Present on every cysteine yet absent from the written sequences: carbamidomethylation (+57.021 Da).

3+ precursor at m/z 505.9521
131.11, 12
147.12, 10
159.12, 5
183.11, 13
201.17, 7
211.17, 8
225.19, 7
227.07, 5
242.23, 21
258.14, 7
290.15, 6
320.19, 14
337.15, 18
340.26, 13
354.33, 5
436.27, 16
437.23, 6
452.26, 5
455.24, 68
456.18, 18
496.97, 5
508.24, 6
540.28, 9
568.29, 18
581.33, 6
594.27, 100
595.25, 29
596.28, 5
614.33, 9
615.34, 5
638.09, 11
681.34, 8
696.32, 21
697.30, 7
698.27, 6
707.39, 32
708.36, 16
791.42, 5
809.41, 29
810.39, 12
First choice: IQPLEDIISAVW(kyn)K
Confidence: 90%
PTMs: oxidation to kynurenine on W12
Formula: C70H114N16O21
Explained intensity: 61%
Cleavages seen: 9 of 12
Observed mass: 1514.834 Da
Order not fixed by the main ion series: I1-Q2, P3-L4, S9-A10
Matched peaks: 147.12 y1, 225.19 b2-NH3, 242.23 b2, 320.19 y2-NH3, 337.15 y2, 354.33 y6 2+, 436.27 y3, 437.23 y3 isotope, 452.26 b4, 581.33 b5, 594.27 y5, 595.25 y5 isotope, 638.09 y11 2+, 696.32 b6, 697.30 b6 isotope, 707.39 y6, 708.36 y6 isotope, 791.42 b7-H2O, 809.41 b7, 810.39 b7 isotope

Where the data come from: The proteins had been digested by trypsin. Fragmented using HCD. Fragments were measured at unit resolution, so match them within 0.5 m/z.